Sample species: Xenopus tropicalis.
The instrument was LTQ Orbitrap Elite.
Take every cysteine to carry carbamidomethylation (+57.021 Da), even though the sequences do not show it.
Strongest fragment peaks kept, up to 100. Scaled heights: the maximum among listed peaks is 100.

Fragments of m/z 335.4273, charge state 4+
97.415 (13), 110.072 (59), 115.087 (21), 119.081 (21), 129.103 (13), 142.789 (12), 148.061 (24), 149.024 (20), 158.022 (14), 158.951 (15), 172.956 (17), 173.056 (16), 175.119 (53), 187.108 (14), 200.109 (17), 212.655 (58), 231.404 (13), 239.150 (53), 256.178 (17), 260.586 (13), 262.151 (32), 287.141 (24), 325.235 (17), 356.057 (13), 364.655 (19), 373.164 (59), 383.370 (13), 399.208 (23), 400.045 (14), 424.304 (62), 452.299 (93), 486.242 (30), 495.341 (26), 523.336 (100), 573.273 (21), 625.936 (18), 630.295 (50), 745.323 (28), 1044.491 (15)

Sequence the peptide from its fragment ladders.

With a charge of 4+, the precursor at m/z 335.4273 amounts to 1337.680 Da as a neutral molecule.

Here is the y series, read from the C-terminus and starting from water plus a proton (19.018):
y1 175.119: +156.101 = R
y2 262.151: +87.032 = S
y3 399.208: +137.057 = H
y4 486.242: +87.034 = S
y5 573.273: +87.031 = S
y6 630.295: +57.022 = G
y7 745.323: +115.028 = perhaps D
Interval from the last y ion to the full peptide (MH+): 593.36 = a gap (residues unknown)

From the N-terminus, the b series, with one proton (1.007) as its origin:
b2 256.178: +255.171 = tentatively R + V, order unknown
b4 452.299: +196.121 = tentatively P + V, order unknown
b5 523.336: +71.037 = A

From b 523.336, y 745.323 and the neutral mass: 71.04 = A

These singly charged ions give only part of the sequence: [255.171 Da][196.121 Da]AA[115.028 Da]GSSHSR.

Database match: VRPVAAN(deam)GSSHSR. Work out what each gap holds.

The gap of 255.171 is VR, calculated 255.170.
The gap of 196.121 is PV, calculated 196.121.
The gap of 115.028 is N(deam), calculated 115.027.
Total: 1337.680 Da calculated, 1337.680 Da from the precursor.

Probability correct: 99%
Annotation:
| m/z | ion |
|---|---|
| 175.12 | y1 |
| 262.15 | y2 |
| 399.21 | y3 |
| 200.11 | y3++ |
| 486.24 | y4 |
| 573.27 | y5 |
| 287.14 | y5++ |
| 630.30 | y6 |
| 745.32 | y7 |
| 373.16 | y7++ |
| 256.18 | b2 |
| 452.30 | b4 |
| 523.34 | b5 |
| 364.66 | y7-NH3++ |
| 239.15 | b2-NH3 |
| 325.24 | a3 |
| 424.30 | a4 |
| 495.34 | a5 |
| 173.06 | internal-N(deam)G |
| 110.07 | immonium H |